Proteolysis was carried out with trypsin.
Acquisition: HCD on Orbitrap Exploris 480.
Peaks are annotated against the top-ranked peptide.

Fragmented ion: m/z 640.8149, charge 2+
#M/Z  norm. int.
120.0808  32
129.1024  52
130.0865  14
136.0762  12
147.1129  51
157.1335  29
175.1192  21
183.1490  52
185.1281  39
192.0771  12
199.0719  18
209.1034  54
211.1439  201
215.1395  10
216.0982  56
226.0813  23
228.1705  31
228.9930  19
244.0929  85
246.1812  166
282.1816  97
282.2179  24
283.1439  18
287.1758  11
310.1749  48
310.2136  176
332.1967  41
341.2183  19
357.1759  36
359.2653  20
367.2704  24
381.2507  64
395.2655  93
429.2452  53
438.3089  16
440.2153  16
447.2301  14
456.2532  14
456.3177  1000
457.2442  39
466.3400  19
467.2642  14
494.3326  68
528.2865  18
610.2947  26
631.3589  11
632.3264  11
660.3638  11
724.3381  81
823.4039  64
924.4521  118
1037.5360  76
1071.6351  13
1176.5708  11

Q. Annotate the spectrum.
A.
- Y immonium, 136.08
- y1, 175.12
- a2, 216.10
- b2-H2O, 226.08
- b2, 244.09
- b3, 357.18
- b4-H2O, 440.22
- y4, 447.23
- y5, 610.29
- y6, 724.34
- y7, 823.40
- y8, 924.45
- y9, 1037.54

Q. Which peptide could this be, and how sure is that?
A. NELTVNYNSAR
Chance of being right: 99%

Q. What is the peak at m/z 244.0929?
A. The ion b2 accounts for m/z 244.0929: the first 2 residues (NE), charge 1+.